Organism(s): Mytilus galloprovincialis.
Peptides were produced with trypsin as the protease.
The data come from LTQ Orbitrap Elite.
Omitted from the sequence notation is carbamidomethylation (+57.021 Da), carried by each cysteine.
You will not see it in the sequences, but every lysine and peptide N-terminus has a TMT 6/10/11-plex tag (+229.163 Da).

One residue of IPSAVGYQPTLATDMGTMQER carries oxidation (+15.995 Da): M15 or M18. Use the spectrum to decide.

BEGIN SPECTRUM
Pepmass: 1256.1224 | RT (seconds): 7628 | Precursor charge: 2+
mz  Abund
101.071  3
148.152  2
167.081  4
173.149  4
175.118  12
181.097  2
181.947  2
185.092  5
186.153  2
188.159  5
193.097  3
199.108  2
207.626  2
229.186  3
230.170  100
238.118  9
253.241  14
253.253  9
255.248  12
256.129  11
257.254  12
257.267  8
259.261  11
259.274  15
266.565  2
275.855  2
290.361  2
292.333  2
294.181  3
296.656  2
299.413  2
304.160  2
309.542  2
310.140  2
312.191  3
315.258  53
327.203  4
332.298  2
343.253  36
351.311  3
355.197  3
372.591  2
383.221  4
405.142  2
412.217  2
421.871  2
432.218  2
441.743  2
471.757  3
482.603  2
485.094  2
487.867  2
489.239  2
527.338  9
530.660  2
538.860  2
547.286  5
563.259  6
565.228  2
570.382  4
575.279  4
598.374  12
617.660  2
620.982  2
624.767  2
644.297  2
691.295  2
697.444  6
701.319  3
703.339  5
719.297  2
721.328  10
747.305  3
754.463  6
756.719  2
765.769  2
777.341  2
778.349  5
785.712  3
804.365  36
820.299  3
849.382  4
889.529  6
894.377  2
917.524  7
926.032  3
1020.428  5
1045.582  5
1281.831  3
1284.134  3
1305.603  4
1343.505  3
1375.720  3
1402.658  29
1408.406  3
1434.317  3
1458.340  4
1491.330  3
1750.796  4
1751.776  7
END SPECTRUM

A fit to y4 at 563.259 and y6 at 721.328 is obtained with M15 and not with M18. M15 bears the modification, and the peptide is IPSAVGYQPTLATDM(+15.99)GTMQER.

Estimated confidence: 0.99
Marked peaks: 175.118 (y1), 304.160 (y2), 432.218 (y3), 563.259 (y4), 721.328 (y6), 343.253 (b1), 527.338 (b3), 598.374 (b4), 697.444 (b5), 754.463 (b6), 917.524 (b7), 1045.582 (b8), 804.365 (y7-64), 1305.603 (y12-64), 1402.658 (y13-64), 1750.796 (y16-64), 315.258 (a1), 570.382 (a4), 889.529 (a7), 238.118 (PSA-18 internal), 256.129 (PSA internal), 294.181 (PTL-18 internal), 312.191 (PTL internal), 355.197 (PSAV internal), 412.217 (PSAVG internal), 575.279 (PSAVGY internal), 101.071 (immonium Q), 230.170 (whole tag)